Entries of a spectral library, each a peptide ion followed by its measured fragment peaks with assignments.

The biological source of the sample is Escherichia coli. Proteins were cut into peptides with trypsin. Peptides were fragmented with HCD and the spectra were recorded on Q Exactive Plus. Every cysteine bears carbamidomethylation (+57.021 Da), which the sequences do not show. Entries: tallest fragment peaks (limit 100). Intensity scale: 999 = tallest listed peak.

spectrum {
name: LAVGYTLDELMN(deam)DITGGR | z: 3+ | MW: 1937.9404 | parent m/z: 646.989
#m/z  Abundance  label
136.08  90  imm(Y)
143.12  13
157.13  108  a2
158.09  18  y1-NH3
159.09  23
165.10  21
169.10  95
169.13  49
173.13  249
175.12  105  y1
181.06  16
183.11  14
185.06  21
185.13  152  b2
187.14  39  int TL-CO
193.10  19  int GY-CO
199.18  21
201.12  134  int LD-CO
215.14  54  int TL
217.14  26
221.09  19  int GY
229.12  21  int LD
231.06  20  int N(deam)D
232.14  14  y2
239.17  14
245.08  108  int DE
247.14  14
252.15  16  y5 2+
282.18  141
284.20  21  b3
288.20  80
289.16  128  y3
298.14  16
304.13  22  int GYT-H2O
308.11  15
322.14  15  int GYT
330.17  60  int TLD
334.18  14
346.18  14
353.26  69
358.16  73  int LDE
362.10  71  int MN(deam)D
373.18  42  y4-NH3
381.25  156
390.21  400  y4
401.29  45
405.21  26
432.70  70  y8 2+
452.32  15
459.21  19  int TLDE
464.28  17
476.29  43
480.32  135
491.82  14
503.29  430  y5
516.31  53
525.32  21
534.28  14
550.25  17
554.28  18
563.36  16
587.32  20  b6-H2O
599.39  18
605.33  44  b6
618.32  211  y6
627.39  50
679.38  61
715.33  59  y7-H2O
733.21  15
733.25  15
733.35  999  y7
736.40  190
760.35  14
778.35  16
792.37  14
827.94  16
833.44  77  b8
845.39  14
846.38  50  y8-H2O
847.42  20
849.40  19
863.41  25
864.38  506  y8
917.46  16
935.48  14
944.47  95  b9-H2O
951.49  92
953.51  50
962.48  172  b9
977.47  66  y9
1003.50  14
1057.55  26  b10-H2O
1075.56  41  b10
1106.51  24  y10
1111.52  45
1221.54  49  y11
1258.59  46
1259.59  53
1358.64  18
1947.05  14
}
Estimated probability: 0.99